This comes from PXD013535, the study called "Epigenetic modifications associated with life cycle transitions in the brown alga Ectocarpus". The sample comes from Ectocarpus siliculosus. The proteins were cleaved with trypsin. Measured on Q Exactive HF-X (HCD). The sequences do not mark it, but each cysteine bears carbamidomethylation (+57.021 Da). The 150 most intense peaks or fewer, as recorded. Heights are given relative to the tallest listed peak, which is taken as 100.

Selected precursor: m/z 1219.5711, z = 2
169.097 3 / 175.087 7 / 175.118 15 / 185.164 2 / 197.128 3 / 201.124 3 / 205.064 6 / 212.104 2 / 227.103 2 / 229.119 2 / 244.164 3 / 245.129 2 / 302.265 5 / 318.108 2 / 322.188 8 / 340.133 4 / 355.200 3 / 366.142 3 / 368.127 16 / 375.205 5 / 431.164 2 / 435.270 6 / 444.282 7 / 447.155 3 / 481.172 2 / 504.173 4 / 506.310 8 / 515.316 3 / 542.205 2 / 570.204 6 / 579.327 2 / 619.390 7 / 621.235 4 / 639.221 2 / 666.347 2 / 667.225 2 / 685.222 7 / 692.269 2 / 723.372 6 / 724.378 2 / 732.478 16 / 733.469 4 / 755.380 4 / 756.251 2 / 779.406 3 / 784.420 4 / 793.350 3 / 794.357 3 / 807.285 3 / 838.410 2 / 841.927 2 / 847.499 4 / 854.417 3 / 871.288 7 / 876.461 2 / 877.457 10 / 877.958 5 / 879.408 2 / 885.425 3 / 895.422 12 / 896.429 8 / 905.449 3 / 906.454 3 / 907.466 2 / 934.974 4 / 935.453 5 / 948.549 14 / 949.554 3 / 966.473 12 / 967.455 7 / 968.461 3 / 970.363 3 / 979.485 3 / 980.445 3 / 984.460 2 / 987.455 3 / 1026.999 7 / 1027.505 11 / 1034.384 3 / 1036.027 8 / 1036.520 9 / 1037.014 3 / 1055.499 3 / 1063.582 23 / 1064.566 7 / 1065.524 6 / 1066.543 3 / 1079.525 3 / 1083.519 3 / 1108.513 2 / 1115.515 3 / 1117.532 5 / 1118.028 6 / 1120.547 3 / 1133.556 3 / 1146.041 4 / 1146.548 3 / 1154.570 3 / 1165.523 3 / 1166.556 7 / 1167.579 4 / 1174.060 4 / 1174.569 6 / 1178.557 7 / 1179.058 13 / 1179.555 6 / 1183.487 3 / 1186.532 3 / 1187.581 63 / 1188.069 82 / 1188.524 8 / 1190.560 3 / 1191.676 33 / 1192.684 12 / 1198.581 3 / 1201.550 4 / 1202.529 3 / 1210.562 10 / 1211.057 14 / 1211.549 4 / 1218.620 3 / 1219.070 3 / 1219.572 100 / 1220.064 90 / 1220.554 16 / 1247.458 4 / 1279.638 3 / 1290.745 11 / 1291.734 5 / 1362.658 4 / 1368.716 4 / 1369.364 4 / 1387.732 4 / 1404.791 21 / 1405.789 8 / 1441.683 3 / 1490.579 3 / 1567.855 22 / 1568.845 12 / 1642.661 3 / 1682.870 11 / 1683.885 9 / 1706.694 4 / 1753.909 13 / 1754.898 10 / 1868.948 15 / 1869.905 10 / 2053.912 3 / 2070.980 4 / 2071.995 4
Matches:
1. M(ox)GYW(ox)DADYNVKDTDILALFR (prob. 90%)
Modifications: oxidation on M1 and oxidation on W4
Formula: C110H160N26O35S
Precursor mass error: +0.7 ppm
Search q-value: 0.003
Protein match: Ribulose bisphosphate carboxylase large chain (rbcL, D1J7D6)
Location: 26-45
Protein's organism: Ectocarpus siliculosus
Precursor neutral mass: 2437.128 Da
Order not fixed by the main ion series: none
Marked peaks:
175.118 → y1
201.124 → int. DI-CO
205.064 → b2
229.119 → int. DI
318.108 → int. W(ox)D
322.188 → y2
340.133 → a3
366.142 → int. YW(ox)
368.127 → b3
435.270 → y3
481.172 → int. YW(ox)D
504.173 → int. W(ox)DAD
506.310 → y4
542.205 → a4
570.204 → b4
619.390 → y5
667.225 → b5-H2O
685.222 → b5
692.269 → b6-CH4SO
732.478 → y6
756.251 → b6
784.420 → y13 2+
841.927 → y14 2+
847.499 → y7
871.288 → b7
877.457 → y15 2+
877.958 → y15 2+ 13C
934.974 → y16 2+
948.549 → y8
949.554 → y8 13C
1026.999 → y17-H2O 2+
1027.505 → y17-NH3 2+
1036.027 → y17 2+
1063.582 → y9
1108.513 → y18-H2O 2+
1117.532 → y18 2+
1118.028 → y18 2+ 13C
1146.041 → y19 2+
1146.548 → y19 2+ 13C
1191.676 → y10
1192.684 → y10 13C
1210.562 → parent-H2O 2+
1211.057 → parent-H2O 2+ 13C
1211.549 → parent-H2O 2+ 13C2
1219.572 → parent 2+
1220.064 → parent 2+ 13C
1247.458 → b10
1290.745 → y11
1387.732 → y12-NH3
1404.791 → y12
1405.789 → y12 13C
1490.579 → b12
1567.855 → y13
1568.845 → y13 13C
1642.661 → b14-CH4SO
1682.870 → y14
1683.885 → y14 13C
1706.694 → b14
1753.909 → y15
1754.898 → y15 13C
1868.948 → y16
2070.980 → y17
2071.995 → y17 13C